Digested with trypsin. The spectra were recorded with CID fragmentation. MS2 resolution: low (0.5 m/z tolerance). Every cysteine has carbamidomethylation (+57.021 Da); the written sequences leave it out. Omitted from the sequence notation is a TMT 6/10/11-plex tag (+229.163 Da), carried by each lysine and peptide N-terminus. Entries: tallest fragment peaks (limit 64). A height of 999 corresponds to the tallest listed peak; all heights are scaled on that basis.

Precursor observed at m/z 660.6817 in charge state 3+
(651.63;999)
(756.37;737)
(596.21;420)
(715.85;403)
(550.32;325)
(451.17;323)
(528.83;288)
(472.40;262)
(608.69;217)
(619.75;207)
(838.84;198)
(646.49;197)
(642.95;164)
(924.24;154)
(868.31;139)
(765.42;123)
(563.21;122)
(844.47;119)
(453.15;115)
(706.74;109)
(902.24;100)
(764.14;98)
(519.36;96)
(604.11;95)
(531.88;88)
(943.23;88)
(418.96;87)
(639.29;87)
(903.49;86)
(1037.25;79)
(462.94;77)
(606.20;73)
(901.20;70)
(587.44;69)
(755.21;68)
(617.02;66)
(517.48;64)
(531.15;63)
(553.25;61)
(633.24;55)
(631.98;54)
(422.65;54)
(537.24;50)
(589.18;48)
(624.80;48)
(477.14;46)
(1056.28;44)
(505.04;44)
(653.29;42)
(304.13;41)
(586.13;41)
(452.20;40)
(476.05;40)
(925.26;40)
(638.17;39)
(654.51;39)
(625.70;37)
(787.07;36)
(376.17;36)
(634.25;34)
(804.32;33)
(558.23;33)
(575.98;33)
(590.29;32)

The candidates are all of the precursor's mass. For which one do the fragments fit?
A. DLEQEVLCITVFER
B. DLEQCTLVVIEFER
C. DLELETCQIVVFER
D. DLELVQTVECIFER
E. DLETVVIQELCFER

A. The counts of b and y ions that match are 15 for A, 6 for B, 5 for C, 4 for D and 5 for E.

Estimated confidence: firm, 99%
Peak annotations: y5 651.63; b11-H2O++ 756.37; b10++ 715.85; y4 550.32; y3 451.17; b7++ 528.83; b6++ 472.40; b8++ 608.69; b12++ 838.84; y7 924.24; b11++ 765.42; b5 844.47; y8++ 519.36; y7++ 462.94; b3 587.44; y2 304.13; y3 isotope 452.20; y7 isotope 925.26